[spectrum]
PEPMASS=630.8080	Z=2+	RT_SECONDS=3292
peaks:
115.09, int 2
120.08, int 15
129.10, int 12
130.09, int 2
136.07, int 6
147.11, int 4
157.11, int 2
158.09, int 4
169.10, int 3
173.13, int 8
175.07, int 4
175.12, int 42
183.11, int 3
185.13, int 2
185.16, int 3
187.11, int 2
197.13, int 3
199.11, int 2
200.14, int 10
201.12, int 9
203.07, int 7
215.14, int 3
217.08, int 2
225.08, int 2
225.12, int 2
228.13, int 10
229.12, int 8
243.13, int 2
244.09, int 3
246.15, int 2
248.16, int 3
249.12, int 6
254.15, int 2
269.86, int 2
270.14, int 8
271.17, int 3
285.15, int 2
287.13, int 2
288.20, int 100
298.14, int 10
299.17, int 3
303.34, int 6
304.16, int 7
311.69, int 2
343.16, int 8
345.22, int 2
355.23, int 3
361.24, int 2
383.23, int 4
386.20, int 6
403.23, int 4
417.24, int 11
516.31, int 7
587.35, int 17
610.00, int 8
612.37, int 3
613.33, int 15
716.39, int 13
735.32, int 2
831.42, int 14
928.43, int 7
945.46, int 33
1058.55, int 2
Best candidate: DSINDEAVIER
Match confidence: 99%
Share of listed intensity explained: 38%; Residues whose order the peaks leave open: D1-S2
Identified fragments:
157.11 → y1-18
158.09 → y1-17
175.07 → a2
175.12 → y1
203.07 → b2
287.13 → y2-17
298.14 → b3-18
304.16 → y2
343.16 → int(IND)
417.24 → y3
516.31 → y4
587.35 → y5
716.39 → y6
831.42 → y7
928.43 → y8-17
945.46 → y8
1058.55 → y9

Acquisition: Peptides were produced with trypsin as the protease. The instrument used was Q Exactive HF.